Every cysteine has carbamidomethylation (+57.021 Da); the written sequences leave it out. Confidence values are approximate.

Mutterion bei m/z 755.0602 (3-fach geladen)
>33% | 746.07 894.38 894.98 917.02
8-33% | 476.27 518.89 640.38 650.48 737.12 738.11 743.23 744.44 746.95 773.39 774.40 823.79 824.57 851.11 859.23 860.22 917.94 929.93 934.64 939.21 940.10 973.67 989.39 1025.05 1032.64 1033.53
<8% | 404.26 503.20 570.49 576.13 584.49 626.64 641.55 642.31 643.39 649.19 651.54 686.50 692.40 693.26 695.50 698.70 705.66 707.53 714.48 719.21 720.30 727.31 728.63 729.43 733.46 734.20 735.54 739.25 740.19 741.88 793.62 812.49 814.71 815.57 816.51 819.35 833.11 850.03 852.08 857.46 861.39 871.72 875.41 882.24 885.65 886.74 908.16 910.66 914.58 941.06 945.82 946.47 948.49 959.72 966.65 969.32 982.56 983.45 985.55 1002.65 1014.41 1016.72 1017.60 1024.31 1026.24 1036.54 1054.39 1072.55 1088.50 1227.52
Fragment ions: 640.38 (y6), 1036.54 (y10), 518.89 (y10++), 746.07 (y14++), 851.11 (y16++), 894.38 (y17++), 476.27 (b5), 773.39 (b8), 1227.52 (b12), 641.55 (y6 isotope), 774.40 (b8 isotope)
Best match: GGTFISPIPLEDPPSDPVAPTR [0.90]
Formula: C102H159N25O33
Precursor neutral mass: 2262.159 Da
Residues the ladder does not order: G1-I5, P7-I8, P9-D12, P13-D16, P17-R22

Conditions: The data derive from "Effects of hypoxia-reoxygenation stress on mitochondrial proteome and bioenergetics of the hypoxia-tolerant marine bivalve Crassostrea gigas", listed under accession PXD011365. Organism(s): Magallana gigas. Experimental condition: material: gill mitochondria; extract: phosphoprotein-enriched mitochondrial proteins. The protein sample was treated with trypsin for digestion. Fragments were measured at unit resolution, so match them within 0.5 m/z.